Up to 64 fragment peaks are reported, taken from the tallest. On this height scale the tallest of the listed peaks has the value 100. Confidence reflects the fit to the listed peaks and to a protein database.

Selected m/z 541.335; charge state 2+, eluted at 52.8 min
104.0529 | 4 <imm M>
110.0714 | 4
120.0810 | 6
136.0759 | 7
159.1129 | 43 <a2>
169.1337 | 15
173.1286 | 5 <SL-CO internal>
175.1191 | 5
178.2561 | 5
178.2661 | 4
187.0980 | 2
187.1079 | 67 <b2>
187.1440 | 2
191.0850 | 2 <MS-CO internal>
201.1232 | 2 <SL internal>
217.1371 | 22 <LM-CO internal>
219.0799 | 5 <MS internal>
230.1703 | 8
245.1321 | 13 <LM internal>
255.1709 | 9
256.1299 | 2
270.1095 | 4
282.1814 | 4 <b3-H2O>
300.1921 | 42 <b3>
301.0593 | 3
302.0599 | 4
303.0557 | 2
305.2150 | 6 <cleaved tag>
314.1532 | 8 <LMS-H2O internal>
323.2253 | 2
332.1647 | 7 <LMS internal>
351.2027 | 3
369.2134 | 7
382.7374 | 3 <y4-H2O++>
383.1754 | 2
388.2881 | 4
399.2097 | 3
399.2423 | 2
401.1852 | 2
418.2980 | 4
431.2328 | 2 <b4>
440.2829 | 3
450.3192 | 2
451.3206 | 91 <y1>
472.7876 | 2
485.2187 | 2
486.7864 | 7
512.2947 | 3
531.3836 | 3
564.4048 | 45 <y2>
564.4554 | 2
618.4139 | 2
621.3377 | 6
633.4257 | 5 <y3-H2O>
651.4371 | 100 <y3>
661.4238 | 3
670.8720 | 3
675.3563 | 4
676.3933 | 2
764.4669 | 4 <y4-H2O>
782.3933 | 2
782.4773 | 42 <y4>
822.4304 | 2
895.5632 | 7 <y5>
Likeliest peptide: SVLMSLK[TMTpro] [0.95]
Molecular formula: C42[13C]7H89N9[15N]2O13S | Calculated mass: 1080.6538 Da | Intensity explained: 77% | Bonds covered: 5 of 6 | Neutral mass: 1080.655 Da | Residues whose order the peaks leave open: S1-V2

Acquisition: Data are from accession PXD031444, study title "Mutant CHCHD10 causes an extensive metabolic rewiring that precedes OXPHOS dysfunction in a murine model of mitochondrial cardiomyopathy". The biological material was derived from Mus musculus. The sample: material: heart. enzyme=trypsin. Run on Orbitrap Fusion Lumos, fragmented with HCD.